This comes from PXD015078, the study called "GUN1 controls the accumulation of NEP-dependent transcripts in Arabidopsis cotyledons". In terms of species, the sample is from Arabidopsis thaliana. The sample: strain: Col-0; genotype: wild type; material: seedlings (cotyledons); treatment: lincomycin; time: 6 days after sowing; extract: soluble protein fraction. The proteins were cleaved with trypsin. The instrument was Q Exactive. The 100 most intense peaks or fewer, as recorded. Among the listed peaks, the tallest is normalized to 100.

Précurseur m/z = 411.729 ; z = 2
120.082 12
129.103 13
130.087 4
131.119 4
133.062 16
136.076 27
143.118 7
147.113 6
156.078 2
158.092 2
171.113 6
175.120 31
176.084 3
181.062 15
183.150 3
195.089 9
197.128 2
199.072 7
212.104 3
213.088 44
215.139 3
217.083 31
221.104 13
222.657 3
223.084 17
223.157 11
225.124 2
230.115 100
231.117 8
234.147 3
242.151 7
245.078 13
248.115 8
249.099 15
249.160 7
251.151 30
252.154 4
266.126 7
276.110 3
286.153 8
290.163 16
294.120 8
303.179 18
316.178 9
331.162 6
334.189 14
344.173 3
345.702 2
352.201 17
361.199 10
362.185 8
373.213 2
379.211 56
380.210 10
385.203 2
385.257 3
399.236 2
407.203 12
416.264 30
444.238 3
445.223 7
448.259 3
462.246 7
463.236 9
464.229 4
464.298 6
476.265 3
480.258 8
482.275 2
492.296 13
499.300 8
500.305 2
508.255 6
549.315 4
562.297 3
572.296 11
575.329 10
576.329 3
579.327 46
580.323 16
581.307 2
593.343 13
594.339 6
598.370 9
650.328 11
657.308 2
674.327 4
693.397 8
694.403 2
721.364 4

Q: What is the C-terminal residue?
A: Residue: asparagine (N).

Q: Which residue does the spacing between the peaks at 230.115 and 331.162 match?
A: The separation is 101.047, consistent with threonine (T) at residue mass 101.048.

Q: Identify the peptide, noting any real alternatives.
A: IQHLTPN, 0.95

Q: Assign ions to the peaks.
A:
| m/z | ion |
|---|---|
| 133.062 | y1 |
| 230.115 | y2 |
| 331.162 | y3 |
| 581.307 | y5 |
| 242.151 | b2 |
| 379.211 | b3 |
| 492.296 | b4 |
| 593.343 | b5 |
| 345.702 | b6^2 |
| 212.104 | y2-H2O |
| 213.088 | y2-NH3 |
| 225.124 | b2-NH3 |
| 361.199 | b3-H2O |
| 362.185 | b3-NH3 |
| 575.329 | b5-H2O |
| 464.298 | a4 |
| 334.189 | HLT-H2O internal |
| 352.201 | HLT internal |
| 480.258 | QHLT internal |
| 231.117 | y2 iso1 |
| 576.329 | b5-H2O iso1 |

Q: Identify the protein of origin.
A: Proteasome subunit alpha type-2-A (PAB1, O23708), residues 65 to 71 (shared; other genes: 1).

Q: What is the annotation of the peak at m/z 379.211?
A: For m/z 379.211, the assignment is b3: the first 3 residues (IQH), charge 1+.